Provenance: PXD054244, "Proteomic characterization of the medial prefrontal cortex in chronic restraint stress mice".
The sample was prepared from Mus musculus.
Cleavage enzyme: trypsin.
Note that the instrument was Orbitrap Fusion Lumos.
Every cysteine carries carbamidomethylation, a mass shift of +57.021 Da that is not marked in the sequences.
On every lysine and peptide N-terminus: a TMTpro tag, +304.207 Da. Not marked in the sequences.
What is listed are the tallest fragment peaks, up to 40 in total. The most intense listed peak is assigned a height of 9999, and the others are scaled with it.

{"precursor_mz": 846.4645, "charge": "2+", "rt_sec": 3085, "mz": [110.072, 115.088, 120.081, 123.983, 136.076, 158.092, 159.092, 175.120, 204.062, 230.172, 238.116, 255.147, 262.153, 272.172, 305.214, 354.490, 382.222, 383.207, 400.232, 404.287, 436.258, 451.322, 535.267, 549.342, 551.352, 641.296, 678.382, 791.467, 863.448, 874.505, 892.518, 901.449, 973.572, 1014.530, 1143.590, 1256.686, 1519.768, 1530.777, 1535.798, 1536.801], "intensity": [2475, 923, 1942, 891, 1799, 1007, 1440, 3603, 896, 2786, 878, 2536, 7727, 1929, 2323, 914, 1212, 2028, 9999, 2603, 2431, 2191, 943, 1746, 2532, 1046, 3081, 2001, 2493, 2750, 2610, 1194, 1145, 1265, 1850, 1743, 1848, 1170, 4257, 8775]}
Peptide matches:
1. MLEITVWDQPR	0.99
Monoisotopic mass: 1690.9037 Da; Error: +6.3 ppm; Cleavages seen: 8 of 10; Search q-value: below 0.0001; Precursor neutral mass: 1690.914 Da; Order not fixed by the main ion series: V6-D8
Explained peaks:
158.092  y1-NH3
159.092  imm(W)
175.120  y1
255.147  y2-NH3
272.172  y2
305.214  whole tag
382.222  y3-H2O
383.207  y3-NH3
400.232  y3
436.258  b1
549.342  b2
678.382  b3
791.467  b4
874.505  b5-H2O
892.518  b5
901.449  y7
973.572  b6-H2O
1014.530  y8
1143.590  y9
1256.686  y10